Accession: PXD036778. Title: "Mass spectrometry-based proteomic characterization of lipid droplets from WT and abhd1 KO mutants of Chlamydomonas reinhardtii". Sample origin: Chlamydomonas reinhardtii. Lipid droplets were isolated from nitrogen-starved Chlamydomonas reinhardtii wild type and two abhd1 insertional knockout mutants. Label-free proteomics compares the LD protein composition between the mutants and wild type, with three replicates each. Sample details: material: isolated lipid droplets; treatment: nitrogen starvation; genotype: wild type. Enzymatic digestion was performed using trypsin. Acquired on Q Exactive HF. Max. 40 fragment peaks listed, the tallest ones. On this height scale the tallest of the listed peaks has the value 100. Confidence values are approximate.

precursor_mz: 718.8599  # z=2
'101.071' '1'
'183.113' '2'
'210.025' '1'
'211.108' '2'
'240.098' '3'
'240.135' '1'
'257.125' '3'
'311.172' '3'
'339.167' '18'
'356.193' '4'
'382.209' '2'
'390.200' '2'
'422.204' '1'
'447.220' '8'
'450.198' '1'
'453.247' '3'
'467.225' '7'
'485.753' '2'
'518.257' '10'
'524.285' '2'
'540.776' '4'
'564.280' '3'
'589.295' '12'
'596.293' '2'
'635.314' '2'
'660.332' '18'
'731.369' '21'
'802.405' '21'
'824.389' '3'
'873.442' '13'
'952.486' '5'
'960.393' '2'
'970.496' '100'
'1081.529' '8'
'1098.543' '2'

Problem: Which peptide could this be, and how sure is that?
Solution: (pyro)-QVQQPAAAAAAGGGEK [99%]

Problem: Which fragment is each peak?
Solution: imm. Q at 101.071; a2 at 183.113; b2 at 211.108; internal PAA at 240.135; internal QQ at 257.125; a3 at 311.172; b3 at 339.167; internal VQQ at 356.193; internal PAAAA at 382.209; y4 at 390.200; y5 at 447.220; b4-NH3 at 450.198; internal VQQP at 453.247; b4 at 467.225; y12(2+) at 485.753; y6 at 518.257; y13-H2O(2+) at 540.776; b5 at 564.280; y7 at 589.295; b6 at 635.314; y8 at 660.332; y9 at 731.369; y10 at 802.405; y11 at 873.442; y12-H2O at 952.486; y12 at 970.496; y13-NH3 at 1081.529

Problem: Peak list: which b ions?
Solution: b2, b3, b4, b5 and b6.